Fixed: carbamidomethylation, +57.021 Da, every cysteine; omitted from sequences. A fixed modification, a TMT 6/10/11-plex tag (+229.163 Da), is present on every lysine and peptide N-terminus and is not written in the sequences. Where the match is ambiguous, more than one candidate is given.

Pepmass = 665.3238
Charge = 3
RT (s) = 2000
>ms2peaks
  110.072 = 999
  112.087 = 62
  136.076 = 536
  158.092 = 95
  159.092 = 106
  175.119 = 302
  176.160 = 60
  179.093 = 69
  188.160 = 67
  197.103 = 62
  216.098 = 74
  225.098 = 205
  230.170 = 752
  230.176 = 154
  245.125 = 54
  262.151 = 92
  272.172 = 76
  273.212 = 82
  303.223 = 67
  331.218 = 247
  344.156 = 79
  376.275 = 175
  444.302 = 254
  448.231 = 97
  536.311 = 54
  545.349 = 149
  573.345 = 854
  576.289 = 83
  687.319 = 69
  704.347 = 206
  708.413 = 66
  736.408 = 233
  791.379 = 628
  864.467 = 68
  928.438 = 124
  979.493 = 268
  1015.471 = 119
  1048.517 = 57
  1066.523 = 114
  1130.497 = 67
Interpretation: TLEYQDSHSQQWSR (99%)
Elemental formula: C83[13C]4H129N24[15N]O29; Theoretical neutral mass: 1992.9493 Da; Precursor error: +0.2 ppm; Neutral mass: 1992.950 Da; Order taken from the database: none
Peak identities: {"immonium H": 110.07, "immonium R-NH3": 112.09, "immonium Y": 136.08, "y1-NH3": 158.09, "immonium W": 159.09, "y1": 175.12, "internal SH-CO": 197.10, "internal SQ": 216.10, "internal SH": 225.10, "cleaved tag": 230.17, "y2-NH3": 245.13, "y2": 262.15, "a1": 303.22, "b1": 331.22, "internal SQQ": 344.16, "b2": 444.30, "y3": 448.23, "a3": 545.35, "b3": 573.35, "y4": 576.29, "y5-NH3": 687.32, "y5": 704.35, "a4": 708.41, "b4": 736.41, "y6": 791.38, "b5": 864.47, "y7": 928.44, "b6": 979.49, "y8": 1015.47, "b7-H2O": 1048.52, "b7": 1066.52, "y9": 1130.50}

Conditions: Sample from Homo sapiens. Sample details: run type: fraction series; material: cells; fraction: 3. Enzyme: trypsin. For these measurements the instrument was Q Exactive HF and fragmentation was done by HCD.